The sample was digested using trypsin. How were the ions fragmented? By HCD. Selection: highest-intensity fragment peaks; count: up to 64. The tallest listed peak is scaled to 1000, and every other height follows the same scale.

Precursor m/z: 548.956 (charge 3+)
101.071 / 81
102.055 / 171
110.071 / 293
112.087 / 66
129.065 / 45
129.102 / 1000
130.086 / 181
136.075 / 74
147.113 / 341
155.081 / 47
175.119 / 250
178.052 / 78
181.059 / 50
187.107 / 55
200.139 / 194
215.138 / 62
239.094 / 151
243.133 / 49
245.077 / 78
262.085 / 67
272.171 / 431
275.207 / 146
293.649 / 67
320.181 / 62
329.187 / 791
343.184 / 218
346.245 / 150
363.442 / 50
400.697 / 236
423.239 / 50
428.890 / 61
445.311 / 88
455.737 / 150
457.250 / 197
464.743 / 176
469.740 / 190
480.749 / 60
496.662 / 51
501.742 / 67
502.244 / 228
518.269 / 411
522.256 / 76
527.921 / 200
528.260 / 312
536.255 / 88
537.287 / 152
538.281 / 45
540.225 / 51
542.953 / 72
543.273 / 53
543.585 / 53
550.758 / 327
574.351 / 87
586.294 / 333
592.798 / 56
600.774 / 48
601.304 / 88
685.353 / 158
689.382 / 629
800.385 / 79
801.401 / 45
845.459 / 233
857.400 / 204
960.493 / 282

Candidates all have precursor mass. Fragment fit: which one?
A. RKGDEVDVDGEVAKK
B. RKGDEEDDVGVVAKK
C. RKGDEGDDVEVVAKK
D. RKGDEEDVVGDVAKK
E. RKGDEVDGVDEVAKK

E, namely RKGDEVDGVDEVAKK. A count of matched b and y ions gives 18 for A, 8 for B, 8 for C, 9 for D and 20 for E.

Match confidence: 99%
Ion assignments: 102.055 imm(E), 112.087 imm(R-NH3), 129.102 y1-H2O, 130.086 y1-NH3, 147.113 y1, 275.207 y2, 293.649 b5(2+), 343.184 b6(2+), 346.245 y3, 400.697 b7(2+), 423.239 y8(2+), 445.311 y4, 457.250 b4, 469.740 b9-H2O(2+), 480.749 y9(2+), 536.255 b10(2+), 542.953 prec-H2O(3+), 543.273 prec-NH3(3+), 574.351 y5, 586.294 b5, 600.774 b11(2+), 685.353 b6, 689.382 y6, 800.385 b7, 845.459 y8, 857.400 b8, 960.493 y9